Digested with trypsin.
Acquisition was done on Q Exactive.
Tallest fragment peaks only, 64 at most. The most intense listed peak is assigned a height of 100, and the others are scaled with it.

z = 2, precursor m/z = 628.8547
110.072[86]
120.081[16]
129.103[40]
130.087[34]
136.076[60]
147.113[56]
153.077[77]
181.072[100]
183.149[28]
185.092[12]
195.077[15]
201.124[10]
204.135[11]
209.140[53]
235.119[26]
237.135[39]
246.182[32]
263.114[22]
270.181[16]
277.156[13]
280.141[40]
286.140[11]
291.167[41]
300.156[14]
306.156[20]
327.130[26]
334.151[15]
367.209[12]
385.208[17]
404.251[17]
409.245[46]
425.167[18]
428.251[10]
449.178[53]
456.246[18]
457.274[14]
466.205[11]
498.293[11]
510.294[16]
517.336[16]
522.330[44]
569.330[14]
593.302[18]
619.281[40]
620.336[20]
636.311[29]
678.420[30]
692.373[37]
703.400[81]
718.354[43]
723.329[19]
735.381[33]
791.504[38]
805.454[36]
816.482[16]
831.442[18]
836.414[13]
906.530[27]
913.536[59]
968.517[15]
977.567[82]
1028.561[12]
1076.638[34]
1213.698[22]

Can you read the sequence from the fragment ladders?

Neutral mass 1255.695 Da (precursor m/z 628.8547, 2+).

y-ion series, C-terminus onward, starting at 19.018 (water plus a proton):
y1 147.113: +128.095 = K
y2 246.182: +99.069 = V
y3 409.245: +163.063 = Y
y4 522.330: +113.085 = L/I
y ion 678.420: +156.090 = maybe R, or G + V; order not shown
y ion 791.504: +113.084 = L/I
y ion 906.530: +115.026 = D
y ion 977.567: +71.037 = A
y ion 1076.638: +99.071 = V
The gap from the last y ion to the whole peptide (MH+) is 180.06, which corresponds to H with the terminal +43.01

b series, reading in from the N-terminus, initial value a proton (1.007):
b1 181.072: +180.065 = H with the terminal +43.01
b2 280.141: +99.069 = V
b ion 466.205: +186.064 = maybe W, or A + D, or E + G; order not shown
b ion 636.311: +170.106 = maybe A + V, or G + L/I; order not shown
b ion 735.381: +99.070 = V

Joining the ladders at b 636.311 and y 678.420: 57.02 = G

Sequence matched: [Carbamyl]-HVADLGVLYVK (theoretical mass 1255.692 Da). The ladders do not distinguish L from I.

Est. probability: 0.90
Interpreted peaks:
147.113 → y1
246.182 → y2
409.245 → y3
522.330 → y4
678.420 → y6
791.504 → y7
906.530 → y8
977.567 → y9
1076.638 → y10
181.072 → b1
280.141 → b2
466.205 → b4
636.311 → b6
735.381 → b7
129.103 → y1-H2O
130.087 → y1-NH3
153.077 → a1
620.336 → precursor-NH3 2+
270.181 → internal LGV
277.156 → internal LY
286.140 → internal VAD
300.156 → internal ADL
385.208 → internal DLGV
110.072 → Imm-H
136.076 → Imm-Y